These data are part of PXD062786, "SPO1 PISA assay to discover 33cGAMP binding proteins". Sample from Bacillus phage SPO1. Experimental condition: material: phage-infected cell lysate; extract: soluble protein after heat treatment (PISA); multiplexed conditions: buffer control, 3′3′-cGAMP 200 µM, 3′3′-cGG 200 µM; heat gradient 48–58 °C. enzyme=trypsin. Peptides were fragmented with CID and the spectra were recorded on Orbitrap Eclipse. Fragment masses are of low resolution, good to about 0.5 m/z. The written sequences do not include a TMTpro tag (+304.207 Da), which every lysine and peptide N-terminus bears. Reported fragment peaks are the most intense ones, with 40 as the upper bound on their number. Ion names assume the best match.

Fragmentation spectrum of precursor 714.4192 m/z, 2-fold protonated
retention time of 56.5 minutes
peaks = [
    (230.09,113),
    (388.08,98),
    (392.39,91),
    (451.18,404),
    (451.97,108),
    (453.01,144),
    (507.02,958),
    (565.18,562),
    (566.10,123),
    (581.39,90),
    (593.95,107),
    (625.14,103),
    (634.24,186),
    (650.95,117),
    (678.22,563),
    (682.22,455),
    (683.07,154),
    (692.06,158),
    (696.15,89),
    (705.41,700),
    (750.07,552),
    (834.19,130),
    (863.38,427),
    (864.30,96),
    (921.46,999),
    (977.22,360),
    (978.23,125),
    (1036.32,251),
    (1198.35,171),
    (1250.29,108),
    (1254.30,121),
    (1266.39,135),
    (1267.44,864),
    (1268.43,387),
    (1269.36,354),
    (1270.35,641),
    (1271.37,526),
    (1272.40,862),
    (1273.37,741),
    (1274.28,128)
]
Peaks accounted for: y(1) at 451.18 | y(2) at 565.18 | y(3) at 678.22 | y(5) at 834.19 | y(6) at 921.46 | y(7) at 1036.32 | b(2) at 507.02 | b(3) at 593.95 | b(4) at 650.95 | b(5) at 750.07 | b(6) at 863.38 | b(7) at 977.22 | precursor-H2O^2 at 705.41 | b(6) 13C at 864.30 | b(7) 13C at 978.23
Sequence: SDSGVINK - 0.99
PTMs: only the fixed ones | Elemental formula: C49[13C]14H108N12[15N]4O20 | Precursor error: -2.7 ppm | Intensity explained: 48% | Bonds covered: 7 of 7 | Peptide ends: one end was not made by the enzyme | Order not shown by the fragments: none